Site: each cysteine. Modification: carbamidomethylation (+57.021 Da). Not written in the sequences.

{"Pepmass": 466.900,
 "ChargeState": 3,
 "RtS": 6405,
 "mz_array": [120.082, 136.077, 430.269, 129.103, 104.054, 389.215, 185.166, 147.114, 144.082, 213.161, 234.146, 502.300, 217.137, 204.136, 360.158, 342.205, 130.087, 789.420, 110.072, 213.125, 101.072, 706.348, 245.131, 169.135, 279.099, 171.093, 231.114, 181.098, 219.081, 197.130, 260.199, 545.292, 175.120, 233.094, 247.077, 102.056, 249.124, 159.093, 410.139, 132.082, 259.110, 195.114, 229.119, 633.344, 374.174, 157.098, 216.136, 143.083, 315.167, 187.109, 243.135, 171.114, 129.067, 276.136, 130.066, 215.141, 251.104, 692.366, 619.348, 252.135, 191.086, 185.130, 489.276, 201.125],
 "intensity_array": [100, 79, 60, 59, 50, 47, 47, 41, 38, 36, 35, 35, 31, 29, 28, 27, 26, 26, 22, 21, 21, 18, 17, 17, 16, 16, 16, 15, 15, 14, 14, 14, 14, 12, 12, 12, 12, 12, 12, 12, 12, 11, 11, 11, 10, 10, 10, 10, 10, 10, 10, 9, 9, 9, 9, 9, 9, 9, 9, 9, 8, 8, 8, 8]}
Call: YDMLAATMLGQGK
Est. probability: 0.99
Could also be: n/a
Formula: C60H99N15O19S2 | Monoisotopic mass: 1397.6683 Da | Share of listed intensity explained: 36% | Backbone bonds with an ion: 7 of 12 | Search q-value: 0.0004 | Source protein: Multifunctional fusion protein (PUT2, Q5AK46) | Taxon: Candida albicans | Stretches of unproven order: Y1-D2, L4-T7, G10-Q11
Fragment assignments: 147.114 (y1) | 204.136 (y2) | 389.215 (y4) | 195.114 (y4++) | 502.300 (y5) | 633.344 (y6) | 279.099 (b2) | 410.139 (b3) | 129.103 (y1-H2O) | 130.087 (y1-NH3) | 187.109 (y2-NH3) | 315.167 (y3-NH3) | 251.104 (a2) | 360.158 (DML internal) | 101.072 (immonium Q) | 104.054 (immonium M) | 136.077 (immonium Y)

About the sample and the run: Species: Candida albicans. Recorded for this sample: material: isolated mitochondria; extract: FASP trypsin digest. Protease for the digest: trypsin. The peptide ions were fragmented by HCD; the mass spectrometer was LTQ Orbitrap Elite.